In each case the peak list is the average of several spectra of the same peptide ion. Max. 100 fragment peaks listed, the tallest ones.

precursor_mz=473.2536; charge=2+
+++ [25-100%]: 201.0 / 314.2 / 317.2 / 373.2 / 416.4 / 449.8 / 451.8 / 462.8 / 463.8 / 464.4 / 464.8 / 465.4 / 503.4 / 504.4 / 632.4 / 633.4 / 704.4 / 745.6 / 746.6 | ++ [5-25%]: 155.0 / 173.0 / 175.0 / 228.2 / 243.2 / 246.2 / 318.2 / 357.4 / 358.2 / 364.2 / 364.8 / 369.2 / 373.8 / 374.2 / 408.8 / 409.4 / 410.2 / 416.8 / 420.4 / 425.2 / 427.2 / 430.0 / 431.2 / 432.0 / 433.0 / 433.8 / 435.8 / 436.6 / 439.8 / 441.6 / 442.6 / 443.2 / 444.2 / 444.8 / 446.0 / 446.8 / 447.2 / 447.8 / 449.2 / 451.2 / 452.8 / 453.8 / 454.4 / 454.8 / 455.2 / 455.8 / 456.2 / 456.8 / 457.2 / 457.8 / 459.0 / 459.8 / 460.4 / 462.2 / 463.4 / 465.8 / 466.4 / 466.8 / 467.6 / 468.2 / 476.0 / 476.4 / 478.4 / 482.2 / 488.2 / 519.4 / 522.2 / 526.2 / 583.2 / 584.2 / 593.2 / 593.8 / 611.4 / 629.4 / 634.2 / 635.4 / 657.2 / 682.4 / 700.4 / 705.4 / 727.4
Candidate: AEIESVAAR (firm)
Modifications: none
Chemical formula: C39H68N12O15
Stretches of unproven order: A1-E2, A8-R9
Matched peaks:
- 246.2: y(2) +AR
- 317.2: y(3) +A
- 416.4: y(4) +V
- 503.4: y(5) +S
- 632.4: y(6) +E
- 745.6: y(7) +I
- 373.2: y(7)^2
- 201.0: b(2) +AE
- 314.2: b(3) +I
- 443.2: b(4) +E
- 629.4: b(6) +SV
- 700.4: b(7) +A
- 228.2: y(2)-H2O
- 611.4: b(6)-H2O
- 682.4: b(7)-H2O
- 464.4: precursor-H2O^2
- 633.4: y(6) 13C
- 746.6: y(7) 13C

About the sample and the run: Organism(s): Danio rerio. The method of fragmentation was CID. Fragment tolerance: 0.5 m/z.